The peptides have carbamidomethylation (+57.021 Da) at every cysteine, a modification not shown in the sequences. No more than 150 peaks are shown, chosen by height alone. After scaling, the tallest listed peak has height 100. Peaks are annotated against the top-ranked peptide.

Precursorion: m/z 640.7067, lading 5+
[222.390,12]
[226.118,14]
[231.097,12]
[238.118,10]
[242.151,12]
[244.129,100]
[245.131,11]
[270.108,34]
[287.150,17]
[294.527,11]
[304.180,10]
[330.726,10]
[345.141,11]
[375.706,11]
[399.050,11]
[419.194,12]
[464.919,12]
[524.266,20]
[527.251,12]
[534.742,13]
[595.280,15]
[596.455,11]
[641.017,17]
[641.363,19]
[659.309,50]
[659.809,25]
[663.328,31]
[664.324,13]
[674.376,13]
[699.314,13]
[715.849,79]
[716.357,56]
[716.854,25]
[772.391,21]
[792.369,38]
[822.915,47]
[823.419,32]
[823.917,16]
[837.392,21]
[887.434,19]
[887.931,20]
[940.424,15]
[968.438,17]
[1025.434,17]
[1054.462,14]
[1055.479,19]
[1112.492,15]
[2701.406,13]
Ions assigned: [(524.266, "y3 +YWR"), (595.280, "y8^2"), (659.309, "y9^2 +Q"), (715.849, "y10^2 +L"), (772.391, "y11^2 +I"), (822.915, "y12^2 +T"), (887.434, "y13^2 +E"), (244.129, "b3 +AAT"), (226.118, "b3-18"), (231.097, "ET internal"), (242.151, "LQ internal"), (270.108, "PGD internal"), (304.180, "RF internal"), (345.141, "GSAE internal"), (245.131, "b3 M+1"), (659.809, "y9^2 M+1"), (716.357, "y10^2 M+1"), (716.854, "y10^2 M+2"), (823.419, "y12^2 M+1"), (823.917, "y12^2 M+2"), (887.931, "y13^2 M+1")]
Candidate peptides:
  AATPGDTRFYMGSAETILQENERHYWR - 90%
PTMs: none
Matched intensity: 60%
Backbone bonds with an ion: 8 of 26
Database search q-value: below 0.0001

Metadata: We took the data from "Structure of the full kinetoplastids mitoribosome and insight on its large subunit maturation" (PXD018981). Organisms in this study: Leishmania tarentolae and Trypanosoma cruzi cruzi. Protein cleavage by trypsin. Spectrometer: Q Exactive.